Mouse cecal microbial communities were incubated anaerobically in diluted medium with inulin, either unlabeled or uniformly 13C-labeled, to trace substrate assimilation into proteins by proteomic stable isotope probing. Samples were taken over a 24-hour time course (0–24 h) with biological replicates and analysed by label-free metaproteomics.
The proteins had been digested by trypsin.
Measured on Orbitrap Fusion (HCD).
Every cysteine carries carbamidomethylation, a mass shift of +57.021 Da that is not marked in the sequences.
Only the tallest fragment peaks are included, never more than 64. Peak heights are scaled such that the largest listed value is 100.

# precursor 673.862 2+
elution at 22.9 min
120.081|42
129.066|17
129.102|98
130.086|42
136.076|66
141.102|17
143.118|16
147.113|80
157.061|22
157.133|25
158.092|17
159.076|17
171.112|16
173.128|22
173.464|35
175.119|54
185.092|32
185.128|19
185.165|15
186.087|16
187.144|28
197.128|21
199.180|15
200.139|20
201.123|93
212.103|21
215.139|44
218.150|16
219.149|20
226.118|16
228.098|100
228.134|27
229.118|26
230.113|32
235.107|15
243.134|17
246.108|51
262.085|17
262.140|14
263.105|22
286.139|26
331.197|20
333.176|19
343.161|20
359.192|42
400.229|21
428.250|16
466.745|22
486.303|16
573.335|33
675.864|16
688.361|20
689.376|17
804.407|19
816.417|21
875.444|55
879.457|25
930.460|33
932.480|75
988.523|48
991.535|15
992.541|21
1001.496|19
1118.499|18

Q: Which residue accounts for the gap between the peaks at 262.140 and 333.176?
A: Taking the difference yields 71.036, in agreement with alanine (A), residue mass 71.037.

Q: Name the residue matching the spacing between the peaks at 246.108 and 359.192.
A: With a residue mass of 113.084, leucine or isoleucine (L/I) matches the gap of 113.084.

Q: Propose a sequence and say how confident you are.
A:
* SSALLADKIDADK (0.99)

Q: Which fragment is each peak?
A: y1-18 = 129.10 | y1-17 = 130.09 | y1 = 147.11 | b2-18 = 157.06 | b3-18 = 228.10 | b3 = 246.11 | y2 = 262.14 | a4 = 331.20 | y3 = 333.18 | b4 = 359.19 | internal LADK = 428.25 | y6 = 689.38 | y7 = 804.41 | y8 = 875.44 | y9 = 988.52